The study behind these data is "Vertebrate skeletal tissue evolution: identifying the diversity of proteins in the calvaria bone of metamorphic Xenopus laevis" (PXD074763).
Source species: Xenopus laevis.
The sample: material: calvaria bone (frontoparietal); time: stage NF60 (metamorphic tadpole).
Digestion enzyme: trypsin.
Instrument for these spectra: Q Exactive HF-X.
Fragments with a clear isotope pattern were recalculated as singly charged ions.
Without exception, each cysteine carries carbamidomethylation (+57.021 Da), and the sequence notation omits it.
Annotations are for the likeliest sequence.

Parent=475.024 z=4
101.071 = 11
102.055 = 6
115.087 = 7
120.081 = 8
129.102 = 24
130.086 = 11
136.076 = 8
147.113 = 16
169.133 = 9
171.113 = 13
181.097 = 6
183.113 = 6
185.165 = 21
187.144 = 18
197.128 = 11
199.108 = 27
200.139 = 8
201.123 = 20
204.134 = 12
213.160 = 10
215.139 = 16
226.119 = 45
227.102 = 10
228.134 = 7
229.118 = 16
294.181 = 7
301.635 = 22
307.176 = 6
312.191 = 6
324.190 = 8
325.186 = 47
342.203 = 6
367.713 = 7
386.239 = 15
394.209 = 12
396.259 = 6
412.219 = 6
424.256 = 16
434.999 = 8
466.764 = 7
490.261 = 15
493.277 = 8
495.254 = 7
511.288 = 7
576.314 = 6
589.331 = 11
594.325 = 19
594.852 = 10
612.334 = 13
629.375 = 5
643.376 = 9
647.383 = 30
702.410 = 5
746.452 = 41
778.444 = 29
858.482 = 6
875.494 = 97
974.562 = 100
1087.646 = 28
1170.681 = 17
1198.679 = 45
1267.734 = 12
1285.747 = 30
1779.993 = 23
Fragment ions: 974.562 y9, 875.494 y8, 325.186 b3, 226.119 internal-PQ, 746.452 y7, 647.383 y6, 1285.747 y12, 778.444 y15-NH3 2+, 1087.646 y10, 199.108 internal-TP, 129.102 y1-H2O, 1779.993 y17-H2O, 185.165 internal-LV-CO, 201.123 internal-SL, 594.325 b6-H2O, 187.144 internal-TL-CO, 1170.681 y11-H2O, 147.113 y1, 229.118 internal-VE, 424.256 b4, 215.139 internal-TL, 386.239 y4-H2O, 612.334 b6, 171.113 internal-LG, 204.134 y2, 1267.734 y12-H2O, 130.086 y1-NH3, 101.071 imm Q, 197.128 b2, 594.852 y11 2+, 213.160 internal-LV, 169.133 a2, 643.376 y12 2+, 493.277 b5-H2O, 324.190 internal-LVE-H2O, 200.139 internal-QV-CO, 294.181 internal-PTL-H2O, 511.288 b5, 228.134 internal-QV, 307.176 b3-H2O, 181.097 internal-TP-H2O, 102.055 imm E, 342.203 internal-LVE, 412.219 internal-PQVS, 396.259 a4, 312.191 internal-PTL, 183.113 internal-SL-H2O, 629.375 y6-H2O
Call: VPQVSTPTLVEVSRSLGK 98%
Modifications: none; Monoisotopic mass: 1896.0680 Da; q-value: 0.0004; From protein: Albumin (ALB, P02769); Protein positions: 438-455; Protein's organism: Bos taurus; Order taken from the database: V1-P2, S13-L16